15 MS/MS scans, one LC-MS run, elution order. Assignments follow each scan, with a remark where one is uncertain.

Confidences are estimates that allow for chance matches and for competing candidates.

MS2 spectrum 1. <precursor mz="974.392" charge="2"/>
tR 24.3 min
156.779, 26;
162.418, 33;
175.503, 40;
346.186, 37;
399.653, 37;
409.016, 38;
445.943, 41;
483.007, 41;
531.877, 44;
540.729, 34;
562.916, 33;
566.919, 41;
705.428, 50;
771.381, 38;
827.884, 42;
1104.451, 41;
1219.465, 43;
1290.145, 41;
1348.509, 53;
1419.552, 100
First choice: AAEEQAEDQEEEQDNGR
Estimated confidence: 90%
Close rivals: none in contention
PTMs: none; Explained intensity: 32%; Taxon: Chlamydomonas reinhardtii
Ions assigned: y3 = 346.186 | y9 = 1104.451 | y10 = 1219.465 | y11 = 1348.509 | y12 = 1419.552

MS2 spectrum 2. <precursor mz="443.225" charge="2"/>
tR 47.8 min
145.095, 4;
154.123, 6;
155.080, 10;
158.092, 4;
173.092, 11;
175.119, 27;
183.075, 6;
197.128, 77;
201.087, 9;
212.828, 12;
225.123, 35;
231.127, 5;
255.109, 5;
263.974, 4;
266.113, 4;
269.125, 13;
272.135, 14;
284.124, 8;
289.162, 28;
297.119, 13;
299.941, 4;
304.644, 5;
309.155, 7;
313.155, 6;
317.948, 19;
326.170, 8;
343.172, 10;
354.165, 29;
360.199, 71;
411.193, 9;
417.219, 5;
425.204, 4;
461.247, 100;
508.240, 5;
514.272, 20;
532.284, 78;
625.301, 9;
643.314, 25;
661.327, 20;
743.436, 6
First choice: (pyro)-QLEATANR
Estimated confidence: 99%
Close rivals: none in contention
PTMs: cyclisation to pyroglutamate on the N-terminus; Explained intensity: 82%; Taxon: Chlamydomonas reinhardtii
Ions assigned: int AT-CO = 145.095 | int AT-H2O = 155.080 | y1-NH3 = 158.092 | int AT = 173.092 | y1 = 175.119 | int EA-H2O = 183.075 | a2 = 197.128 | int EA = 201.087 | b2 = 225.123 | y4^2 = 231.127 | y2-NH3 = 272.135 | y2 = 289.162 | a3 = 326.170 | y3-NH3 = 343.172 | b3 = 354.165 | y3 = 360.199 | b4 = 425.204 | y4 = 461.247 | b5-H2O = 508.240 | y5-H2O = 514.272 | y5 = 532.284 | y6-H2O = 643.314 | y6 = 661.327

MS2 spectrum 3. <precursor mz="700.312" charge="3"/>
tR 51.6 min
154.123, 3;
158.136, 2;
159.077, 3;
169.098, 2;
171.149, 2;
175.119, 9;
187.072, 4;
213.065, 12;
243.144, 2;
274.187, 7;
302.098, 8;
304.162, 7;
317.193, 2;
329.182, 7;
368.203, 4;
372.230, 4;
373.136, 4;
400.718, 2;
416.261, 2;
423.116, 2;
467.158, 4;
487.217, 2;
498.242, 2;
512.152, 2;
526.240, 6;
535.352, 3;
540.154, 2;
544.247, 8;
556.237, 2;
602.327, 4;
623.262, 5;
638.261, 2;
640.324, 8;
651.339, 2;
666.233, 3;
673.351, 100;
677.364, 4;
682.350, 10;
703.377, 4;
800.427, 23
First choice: DADAAGPSGQEGNEPTGEVAAR
Estimated confidence: 90%
Close rivals: none in contention
PTMs: none; Explained intensity: 23%; Taxon: Chlamydomonas reinhardtii
Ions assigned: a2 = 159.077 | y1 = 175.119 | b2 = 187.072 | b3 = 302.098 | y3 = 317.193 | b4 = 373.136 | y8^2 = 400.718 | y4 = 416.261 | int PSGQEG = 556.237 | y6 = 602.327 | y7 = 703.377 | y8 = 800.427

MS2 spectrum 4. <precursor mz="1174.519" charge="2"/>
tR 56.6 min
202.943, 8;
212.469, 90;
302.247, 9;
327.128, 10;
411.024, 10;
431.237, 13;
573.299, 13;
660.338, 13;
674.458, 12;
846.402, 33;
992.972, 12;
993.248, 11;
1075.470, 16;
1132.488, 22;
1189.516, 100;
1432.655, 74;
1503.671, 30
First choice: EQSLDGTNAGSVGGGGDGESAAAANR
Estimated confidence: 90%
Close rivals: none in contention
PTMs: none; Explained intensity: 68%; Taxon: Chlamydomonas reinhardtii
Ions assigned: b3-H2O = 327.128 | y4 = 431.237 | y6 = 573.299 | y7 = 660.338 | y9 = 846.402 | y12 = 1075.470 | y13 = 1132.488 | y14 = 1189.516 | y17 = 1432.655 | y18 = 1503.671

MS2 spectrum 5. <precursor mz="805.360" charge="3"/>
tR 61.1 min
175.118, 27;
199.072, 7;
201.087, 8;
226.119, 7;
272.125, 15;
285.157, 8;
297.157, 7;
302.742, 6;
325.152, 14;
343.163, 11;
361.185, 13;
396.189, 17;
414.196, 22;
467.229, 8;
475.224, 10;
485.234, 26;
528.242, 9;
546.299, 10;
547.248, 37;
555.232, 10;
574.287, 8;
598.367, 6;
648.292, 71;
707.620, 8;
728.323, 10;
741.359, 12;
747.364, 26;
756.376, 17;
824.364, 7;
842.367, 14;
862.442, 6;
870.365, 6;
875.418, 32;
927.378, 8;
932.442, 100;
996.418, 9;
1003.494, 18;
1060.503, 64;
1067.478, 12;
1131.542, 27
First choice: EAAAAAGGEGGPGASEAGAGAGVTGEADR
Estimated confidence: 90%
Close rivals: none in contention
PTMs: none; Explained intensity: 81%; Taxon: Chlamydomonas reinhardtii
Ions assigned: y1 = 175.118 | b2 = 201.087 | int PGA = 226.119 | b3 = 272.125 | int AAAA = 285.157 | b4-H2O = 325.152 | b4 = 343.163 | y3 = 361.185 | b5-H2O = 396.189 | b5 = 414.196 | b6-H2O = 467.229 | b6 = 485.234 | y5 = 547.248 | y6 = 648.292 | b9 = 728.323 | y7 = 747.364 | b11-H2O = 824.364 | b11 = 842.367 | y9 = 875.418 | y10 = 932.442 | y11 = 1003.494 | y12 = 1060.503 | b14 = 1067.478 | y13 = 1131.542

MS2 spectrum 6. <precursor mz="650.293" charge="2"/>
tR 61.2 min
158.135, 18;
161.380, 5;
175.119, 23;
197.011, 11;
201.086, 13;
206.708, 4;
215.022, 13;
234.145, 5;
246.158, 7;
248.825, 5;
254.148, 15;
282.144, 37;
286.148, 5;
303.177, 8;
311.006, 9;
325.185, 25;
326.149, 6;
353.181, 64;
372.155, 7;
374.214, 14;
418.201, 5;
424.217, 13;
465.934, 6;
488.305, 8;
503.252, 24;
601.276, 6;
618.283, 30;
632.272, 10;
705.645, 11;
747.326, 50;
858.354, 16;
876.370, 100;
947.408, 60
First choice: (pyro)-QGLAAEEDEAQR
Estimated confidence: 99%
Close rivals: none in contention
PTMs: cyclisation to pyroglutamate on the N-terminus; Explained intensity: 79%; Taxon: Chlamydomonas reinhardtii
Ions assigned: y1 = 175.119 | int AE = 201.086 | a3 = 254.148 | b3 = 282.144 | y2-NH3 = 286.148 | y2 = 303.177 | a4 = 325.185 | b4 = 353.181 | y3 = 374.214 | b5 = 424.217 | y4 = 503.252 | y5 = 618.283 | y6 = 747.326 | y7-H2O = 858.354 | y7 = 876.370 | y8 = 947.408

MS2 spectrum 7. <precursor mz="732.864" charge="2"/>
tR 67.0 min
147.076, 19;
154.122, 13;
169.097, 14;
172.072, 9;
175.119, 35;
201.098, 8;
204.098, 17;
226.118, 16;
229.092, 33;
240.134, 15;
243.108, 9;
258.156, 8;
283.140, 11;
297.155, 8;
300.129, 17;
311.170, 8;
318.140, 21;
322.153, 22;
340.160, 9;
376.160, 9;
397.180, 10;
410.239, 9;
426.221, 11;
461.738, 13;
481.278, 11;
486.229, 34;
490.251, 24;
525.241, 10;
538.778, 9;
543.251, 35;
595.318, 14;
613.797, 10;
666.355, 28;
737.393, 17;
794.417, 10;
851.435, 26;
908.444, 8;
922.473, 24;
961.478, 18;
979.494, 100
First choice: APAAGLGGAAGGAGPAGGGGA
Estimated confidence: 99%
Close rivals: none in contention
PTMs: none; Explained intensity: 73%; Taxon: Chlamydomonas reinhardtii
Ions assigned: y2 = 147.076 | b2 = 169.097 | int GGG = 172.072 | y3 = 204.098 | int AGP = 226.118 | int GGGG = 229.092 | b3 = 240.134 | y4-H2O = 243.108 | int GAGP = 283.140 | int PAAG = 297.155 | b4 = 311.170 | y5 = 318.140 | int PAGGG = 340.160 | int PAGGGG = 397.180 | int PAAGL = 410.239 | b6 = 481.278 | y7 = 486.229 | y8 = 543.251 | b8 = 595.318 | b9 = 666.355 | b10 = 737.393 | b11 = 794.417 | b12 = 851.435 | b13 = 922.473 | b14-H2O = 961.478 | b14 = 979.494

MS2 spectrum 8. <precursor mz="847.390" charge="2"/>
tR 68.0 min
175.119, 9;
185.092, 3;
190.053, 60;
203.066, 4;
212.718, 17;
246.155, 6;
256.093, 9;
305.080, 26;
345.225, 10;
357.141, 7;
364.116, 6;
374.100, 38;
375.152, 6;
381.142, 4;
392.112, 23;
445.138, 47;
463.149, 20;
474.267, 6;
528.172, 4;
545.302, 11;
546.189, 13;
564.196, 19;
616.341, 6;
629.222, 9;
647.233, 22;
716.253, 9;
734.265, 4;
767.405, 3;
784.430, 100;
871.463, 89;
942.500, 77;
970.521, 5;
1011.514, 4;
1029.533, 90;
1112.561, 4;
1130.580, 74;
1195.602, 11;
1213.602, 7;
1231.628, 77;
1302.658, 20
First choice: (ac)-M(ox)DSATTSASPAAAEVAR
Estimated confidence: 99%
Close rivals: none in contention
PTMs: acetylation on the N-terminus and oxidation on M1; Explained intensity: 91%; Taxon: Chlamydomonas reinhardtii
Ions assigned: y1 = 175.119 | int SP = 185.092 | b1 = 190.053 | int DS = 203.066 | y2 = 246.155 | b2 = 305.080 | y3 = 345.225 | a3 = 364.116 | b3-H2O = 374.100 | int DSAT = 375.152 | b3 = 392.112 | b4-H2O = 445.138 | b4 = 463.149 | y4 = 474.267 | y5 = 545.302 | b5-H2O = 546.189 | b5 = 564.196 | y6 = 616.341 | b6-H2O = 647.233 | b7-H2O = 734.265 | y8-NH3 = 767.405 | y8 = 784.430 | y9 = 871.463 | y10 = 942.500 | y11-H2O = 1011.514 | y11 = 1029.533 | y12-H2O = 1112.561 | y12 = 1130.580 | y13 = 1231.628 | y14 = 1302.658

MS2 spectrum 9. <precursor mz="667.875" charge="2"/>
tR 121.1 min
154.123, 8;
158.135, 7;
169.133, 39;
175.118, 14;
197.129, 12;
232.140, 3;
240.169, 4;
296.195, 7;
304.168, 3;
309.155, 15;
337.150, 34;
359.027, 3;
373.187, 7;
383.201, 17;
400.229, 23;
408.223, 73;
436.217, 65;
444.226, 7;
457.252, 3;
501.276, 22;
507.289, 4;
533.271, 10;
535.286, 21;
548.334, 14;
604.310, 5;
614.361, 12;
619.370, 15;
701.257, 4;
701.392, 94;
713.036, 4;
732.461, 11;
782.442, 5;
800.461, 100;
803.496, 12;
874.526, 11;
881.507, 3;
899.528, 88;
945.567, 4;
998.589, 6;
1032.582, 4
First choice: (pyro)-QGAPVVVSLTPQR
Estimated confidence: 99%
Close rivals: none in contention
PTMs: cyclisation to pyroglutamate on the N-terminus; Explained intensity: 84%; Taxon: Chlamydomonas reinhardtii
Ions assigned: int PV-CO = 169.133 | y1 = 175.118 | int PV = 197.129 | int PVV = 296.195 | a4 = 309.155 | b4 = 337.150 | y3-NH3 = 383.201 | y3 = 400.229 | a5 = 408.223 | b5 = 436.217 | y4 = 501.276 | a6 = 507.289 | b6 = 535.286 | y10^2 = 548.334 | y5 = 614.361 | y6 = 701.392 | y7-H2O = 782.442 | y7 = 800.461 | y8 = 899.528 | y9 = 998.589

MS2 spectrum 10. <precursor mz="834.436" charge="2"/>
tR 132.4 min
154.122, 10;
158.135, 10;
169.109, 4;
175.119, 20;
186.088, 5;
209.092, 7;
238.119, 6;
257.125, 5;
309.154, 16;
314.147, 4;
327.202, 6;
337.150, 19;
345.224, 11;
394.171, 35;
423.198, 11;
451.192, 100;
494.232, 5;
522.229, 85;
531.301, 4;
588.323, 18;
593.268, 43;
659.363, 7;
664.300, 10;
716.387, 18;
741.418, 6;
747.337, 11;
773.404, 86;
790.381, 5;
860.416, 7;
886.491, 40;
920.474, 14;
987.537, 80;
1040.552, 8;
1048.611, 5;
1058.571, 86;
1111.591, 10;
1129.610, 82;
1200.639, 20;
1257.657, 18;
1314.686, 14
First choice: QPGAGGAAATLGGAGWAVR
Estimated confidence: 99%
Close rivals: none in contention
PTMs: none; Explained intensity: 87%; Taxon: Chlamydomonas reinhardtii
Ions assigned: y1 = 175.119 | int GAG = 186.088 | b2-NH3 = 209.092 | int AGGA = 257.125 | b4-NH3 = 337.150 | y3 = 345.224 | b5-NH3 = 394.171 | b6-NH3 = 451.192 | b7-NH3 = 522.229 | y4 = 531.301 | y5 = 588.323 | b8-NH3 = 593.268 | y6 = 659.363 | b9-NH3 = 664.300 | y7 = 716.387 | y8 = 773.404 | y9 = 886.491 | y10 = 987.537 | y11-H2O = 1040.552 | y11 = 1058.571 | y12-H2O = 1111.591 | y12 = 1129.610 | y13 = 1200.639 | y14 = 1257.657 | y15 = 1314.686

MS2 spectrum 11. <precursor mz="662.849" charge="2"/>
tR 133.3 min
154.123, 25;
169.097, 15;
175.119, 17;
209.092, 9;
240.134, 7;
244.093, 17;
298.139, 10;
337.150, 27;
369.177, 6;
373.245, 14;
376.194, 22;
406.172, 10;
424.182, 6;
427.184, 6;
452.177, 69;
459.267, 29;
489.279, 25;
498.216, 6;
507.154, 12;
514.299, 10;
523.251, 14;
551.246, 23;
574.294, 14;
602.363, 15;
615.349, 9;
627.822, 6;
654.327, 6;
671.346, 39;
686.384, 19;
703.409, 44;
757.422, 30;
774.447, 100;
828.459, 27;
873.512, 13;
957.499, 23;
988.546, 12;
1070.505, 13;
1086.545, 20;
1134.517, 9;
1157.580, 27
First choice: (pyro)-QPQDVATLLSNR
Estimated confidence: 99%
Close rivals: none in contention
PTMs: cyclisation to pyroglutamate on the N-terminus; Explained intensity: 58%; Taxon: Chlamydomonas reinhardtii
Ions assigned: y1 = 175.119 | b2 = 209.092 | int QD = 244.093 | b3 = 337.150 | y3 = 376.194 | a4 = 424.182 | b4 = 452.177 | y4 = 489.279 | a5 = 523.251 | b5 = 551.246 | y5 = 602.363 | prec-NH3^2 = 654.327 | y6-NH3 = 686.384 | y6 = 703.409 | y7-NH3 = 757.422 | y7 = 774.447 | y8 = 873.512 | y9 = 988.546

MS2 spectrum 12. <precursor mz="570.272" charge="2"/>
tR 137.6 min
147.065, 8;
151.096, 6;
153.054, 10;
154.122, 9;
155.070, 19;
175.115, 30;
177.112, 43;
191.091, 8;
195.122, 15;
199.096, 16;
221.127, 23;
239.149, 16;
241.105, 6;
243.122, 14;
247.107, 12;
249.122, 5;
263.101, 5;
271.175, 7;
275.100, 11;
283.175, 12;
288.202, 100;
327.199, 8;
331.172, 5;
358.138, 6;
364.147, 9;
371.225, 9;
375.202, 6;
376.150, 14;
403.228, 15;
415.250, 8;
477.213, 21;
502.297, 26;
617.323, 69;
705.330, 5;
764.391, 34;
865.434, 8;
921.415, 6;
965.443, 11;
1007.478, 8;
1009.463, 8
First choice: (pyro)-QYTFDVDLR
Estimated confidence: 99%
Close rivals: none in contention
PTMs: cyclisation to pyroglutamate on the N-terminus; Explained intensity: 53%; Taxon: Chlamydomonas reinhardtii
Ions assigned: int TF-CO = 221.127 | a2 = 247.107 | int TF = 249.122 | int FD = 263.101 | y2-NH3 = 271.175 | b2 = 275.100 | y2 = 288.202 | b3-H2O = 358.138 | int TFD = 364.147 | b3 = 376.150 | y3 = 403.228 | y4 = 502.297 | y5 = 617.323 | y6 = 764.391 | y7 = 865.434

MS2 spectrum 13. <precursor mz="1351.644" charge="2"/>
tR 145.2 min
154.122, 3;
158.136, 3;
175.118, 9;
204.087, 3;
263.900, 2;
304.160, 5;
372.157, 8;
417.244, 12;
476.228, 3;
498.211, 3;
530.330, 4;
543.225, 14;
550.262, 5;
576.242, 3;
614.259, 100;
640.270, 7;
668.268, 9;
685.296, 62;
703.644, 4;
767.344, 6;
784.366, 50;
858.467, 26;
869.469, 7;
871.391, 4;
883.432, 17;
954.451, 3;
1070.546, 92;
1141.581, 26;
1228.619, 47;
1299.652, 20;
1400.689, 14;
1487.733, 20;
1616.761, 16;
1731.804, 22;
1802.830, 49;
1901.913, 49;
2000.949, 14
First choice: QLM(ox)GNAAVVADESTASAPDAQEILER
Estimated confidence: 99%
Close rivals: none in contention
PTMs: oxidation on M3; Explained intensity: 91%; Taxon: Chlamydomonas reinhardtii
Ions assigned: y1 = 175.118 | y2 = 304.160 | b3-NH3 = 372.157 | y3 = 417.244 | y4 = 530.330 | b5-NH3 = 543.225 | b6-NH3 = 614.259 | b7-NH3 = 685.296 | b8-NH3 = 784.366 | y7 = 858.467 | b9-NH3 = 883.432 | y9 = 1070.546 | y10 = 1141.581 | y11 = 1228.619 | y12 = 1299.652 | y13 = 1400.689 | y14 = 1487.733 | y15 = 1616.761 | y16 = 1731.804 | y17 = 1802.830 | y18 = 1901.913 | y19 = 2000.949

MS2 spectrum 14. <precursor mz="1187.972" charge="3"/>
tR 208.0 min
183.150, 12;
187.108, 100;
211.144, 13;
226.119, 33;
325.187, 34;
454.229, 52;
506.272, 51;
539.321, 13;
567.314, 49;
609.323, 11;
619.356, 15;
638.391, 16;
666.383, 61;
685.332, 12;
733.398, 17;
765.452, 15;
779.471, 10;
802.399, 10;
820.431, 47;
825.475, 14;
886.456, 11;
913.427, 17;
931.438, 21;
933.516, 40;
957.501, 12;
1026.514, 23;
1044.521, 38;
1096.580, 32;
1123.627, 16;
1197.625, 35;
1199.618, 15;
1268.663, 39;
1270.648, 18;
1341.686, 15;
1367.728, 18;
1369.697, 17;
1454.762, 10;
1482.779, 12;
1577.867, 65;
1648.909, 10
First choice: VESGSLSAAELPEVLFATQAANGAALLVPQVELVPA
Estimated confidence: 60%
Close rivals: another sequence or form - 40%
Ions assigned: y2 = 187.108 | int VPQ = 325.187 | int PQVE = 454.229 | int PQVEL = 567.314 | int PQVELV = 666.383 | b9 = 802.399 | b10-H2O = 913.427 | b10 = 931.438 | b11-H2O = 1026.514 | b11 = 1044.521 | a14 = 1341.686 | b14 = 1369.697 | b15 = 1482.779

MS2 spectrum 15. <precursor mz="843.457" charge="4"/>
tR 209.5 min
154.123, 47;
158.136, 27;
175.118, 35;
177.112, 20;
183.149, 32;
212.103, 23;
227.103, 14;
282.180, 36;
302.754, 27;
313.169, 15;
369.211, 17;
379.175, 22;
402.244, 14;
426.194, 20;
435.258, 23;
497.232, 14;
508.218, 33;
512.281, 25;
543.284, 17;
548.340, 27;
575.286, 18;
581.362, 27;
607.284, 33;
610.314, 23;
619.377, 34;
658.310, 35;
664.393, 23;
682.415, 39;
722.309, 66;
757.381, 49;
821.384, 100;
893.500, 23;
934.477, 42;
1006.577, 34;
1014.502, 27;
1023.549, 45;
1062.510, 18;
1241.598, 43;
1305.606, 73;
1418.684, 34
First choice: (pyro)-QLIPLASLVTPNLPEAQALLGGEQIVDVEGM(ox)R
Estimated confidence: 90%
Close rivals: none in contention
PTMs: cyclisation to pyroglutamate on the N-terminus and oxidation on M31; Explained intensity: 63%; Taxon: Chlamydomonas reinhardtii
Ions assigned: y1 = 175.118 | int PN = 212.103 | int PE = 227.103 | int PLA = 282.180 | int PLAS = 369.211 | y3 = 379.175 | int PEAQ = 426.194 | b4 = 435.258 | int PEAQA = 497.232 | y4 = 508.218 | y5-CH4SO = 543.284 | b5 = 548.340 | int PLASLV = 581.362 | y5 = 607.284 | int PEAQAL = 610.314 | b6 = 619.377 | y6-CH4SO = 658.310 | y6 = 722.309 | y14-H2O^2 = 757.381 | y7 = 821.384 | y19^2 = 1014.502 | y9 = 1062.510 | y12 = 1305.606 | y13 = 1418.684

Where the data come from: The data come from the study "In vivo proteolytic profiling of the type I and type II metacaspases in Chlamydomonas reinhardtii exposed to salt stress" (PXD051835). The biological material was derived from Chlamydomonas reinhardtii. Cell lysis, protein N-termini and lysines butyrylated with light (wild type) or heavy 13C4 (mutant) NHS-butyrate, 1:1 mixing, ArgC-like trypsin digestion, SCX N-terminal peptide enrichment, methionine oxidation; nanoLC C18, Q Exactive HF DDA top-8. Protein cleavage by trypsin. The instrument used was Q Exactive HF.